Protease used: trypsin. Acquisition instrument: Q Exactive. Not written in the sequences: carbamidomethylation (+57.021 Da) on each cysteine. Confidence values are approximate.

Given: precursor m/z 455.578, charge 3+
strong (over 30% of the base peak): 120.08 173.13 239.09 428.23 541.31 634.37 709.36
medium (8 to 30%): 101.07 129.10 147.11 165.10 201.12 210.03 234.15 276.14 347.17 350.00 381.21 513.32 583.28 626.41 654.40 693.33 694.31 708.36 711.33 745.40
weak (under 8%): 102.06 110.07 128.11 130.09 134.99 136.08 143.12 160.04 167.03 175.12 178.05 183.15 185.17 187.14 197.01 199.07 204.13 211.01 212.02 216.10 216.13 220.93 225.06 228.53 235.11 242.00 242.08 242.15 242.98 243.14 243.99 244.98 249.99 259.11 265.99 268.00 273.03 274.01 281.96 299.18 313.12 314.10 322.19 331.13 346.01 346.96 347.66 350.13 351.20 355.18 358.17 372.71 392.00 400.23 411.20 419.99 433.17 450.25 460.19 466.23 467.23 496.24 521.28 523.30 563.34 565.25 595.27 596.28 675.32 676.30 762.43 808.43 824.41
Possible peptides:
- RAAELIQSDFSK | very strong
Elemental formula: C59H97N17O20 | Intensity explained: 46% | Bonds covered: 9 of 11 | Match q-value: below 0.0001
Peak labels:
- 101.07: imm(Q)
- 102.06: imm(E)
- 120.08: imm(F)
- 129.10: y1-H2O
- 130.09: y1-NH3
- 147.11: y1
- 216.13: y2-H2O
- 234.15: y2
- 299.18: b3
- 313.12: internal-QSD-H2O
- 331.13: internal-QSD
- 347.17: y6-H2O++
- 350.13: internal-SDF
- 381.21: y3
- 400.23: a4
- 411.20: b4-NH3
- 428.23: b4
- 496.24: y4
- 513.32: a5
- 523.30: b5-H2O
- 541.31: b5
- 583.28: y5
- 654.40: b6
- 693.33: y6-H2O
- 694.31: y6-NH3
- 711.33: y6
- 824.41: y7
Probable second peptide in the scan: TVLEDFGK [z=2] - b2 201.12, y2 204.13, y3 351.20, y4 466.23, y5 595.27, y6 708.36